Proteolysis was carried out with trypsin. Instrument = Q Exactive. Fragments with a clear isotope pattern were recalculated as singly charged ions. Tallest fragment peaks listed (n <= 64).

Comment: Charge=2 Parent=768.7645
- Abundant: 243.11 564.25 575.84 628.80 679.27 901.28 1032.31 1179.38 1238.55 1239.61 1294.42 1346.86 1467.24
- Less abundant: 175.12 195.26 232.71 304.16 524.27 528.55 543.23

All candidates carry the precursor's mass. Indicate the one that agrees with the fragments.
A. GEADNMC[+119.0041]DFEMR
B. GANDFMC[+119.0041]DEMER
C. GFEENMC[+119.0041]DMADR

B = GANDFMC[+119.0041]DEMER.

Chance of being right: 0.90
Fragment assignments: 175.12 is y1+ | 243.11 is b3+ | 304.16 is y2+ | 564.25 is y4+ | 679.27 is y5+ | 901.28 is y6+ | 1032.31 is y7+ | 1179.38 is y8+ | 1294.42 is y9+